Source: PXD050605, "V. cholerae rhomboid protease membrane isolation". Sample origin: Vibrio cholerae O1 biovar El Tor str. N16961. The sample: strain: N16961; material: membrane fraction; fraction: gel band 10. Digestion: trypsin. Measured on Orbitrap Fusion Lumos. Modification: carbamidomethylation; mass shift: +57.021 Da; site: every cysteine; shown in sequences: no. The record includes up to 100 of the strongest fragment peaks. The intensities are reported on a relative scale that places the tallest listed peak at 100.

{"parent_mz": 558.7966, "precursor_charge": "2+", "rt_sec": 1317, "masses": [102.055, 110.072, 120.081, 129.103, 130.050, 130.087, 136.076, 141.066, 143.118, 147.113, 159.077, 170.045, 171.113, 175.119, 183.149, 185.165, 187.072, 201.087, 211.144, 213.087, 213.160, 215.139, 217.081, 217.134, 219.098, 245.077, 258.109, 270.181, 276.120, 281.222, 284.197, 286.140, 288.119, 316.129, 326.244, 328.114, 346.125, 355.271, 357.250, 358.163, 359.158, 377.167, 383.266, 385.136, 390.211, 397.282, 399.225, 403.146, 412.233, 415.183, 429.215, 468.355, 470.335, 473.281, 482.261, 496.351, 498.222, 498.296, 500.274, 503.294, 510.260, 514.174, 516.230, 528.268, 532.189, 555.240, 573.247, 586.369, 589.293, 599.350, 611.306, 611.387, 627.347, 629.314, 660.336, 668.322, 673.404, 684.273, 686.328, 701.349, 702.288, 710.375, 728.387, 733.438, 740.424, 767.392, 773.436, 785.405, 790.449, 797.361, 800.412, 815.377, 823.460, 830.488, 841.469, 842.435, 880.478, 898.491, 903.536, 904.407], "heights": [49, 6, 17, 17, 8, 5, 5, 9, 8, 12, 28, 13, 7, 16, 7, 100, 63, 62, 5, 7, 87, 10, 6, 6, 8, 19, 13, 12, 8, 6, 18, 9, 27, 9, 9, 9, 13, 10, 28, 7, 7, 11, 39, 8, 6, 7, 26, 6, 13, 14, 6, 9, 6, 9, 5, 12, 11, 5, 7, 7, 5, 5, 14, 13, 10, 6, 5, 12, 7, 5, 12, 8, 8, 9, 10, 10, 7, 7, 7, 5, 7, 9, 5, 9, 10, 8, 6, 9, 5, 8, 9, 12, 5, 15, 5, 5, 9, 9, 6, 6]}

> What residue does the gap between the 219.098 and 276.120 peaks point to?
The gap is 57.022, which matches glycine (G), residue mass 57.021.

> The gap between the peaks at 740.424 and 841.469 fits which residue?
The spacing of 101.045 matches threonine (T), whose residue mass is 101.048.

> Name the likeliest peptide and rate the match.
IVIGLDETGEA - fairly confident, 90%

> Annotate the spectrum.
imm E 102.055, a2+ 185.165, y2-H2O+ 201.087, b2+ 213.160, y2+ 219.098, y3-H2O+ 258.109, int. VIG 270.181, y3+ 276.120, int. IGL 284.197, int. GLD 286.140, int. ETG 288.119, b3+ 326.244, int. DET-H2O 328.114, int. DET 346.125, a4+ 355.271, int. LDE 358.163, y4-H2O+ 359.158, y4+ 377.167, b4+ 383.266, int. IGLD 399.225, int. DETG 403.146, int. GLDE 415.183, a5+ 468.355, b5+ 496.351, b7+ 740.424, b8-H2O+ 823.460, b8+ 841.469, b9-H2O+ 880.478, b9+ 898.491

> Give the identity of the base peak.
That peak, m/z 185.165, is a2+: the first 2 residues (IV), charge 1+, minus CO.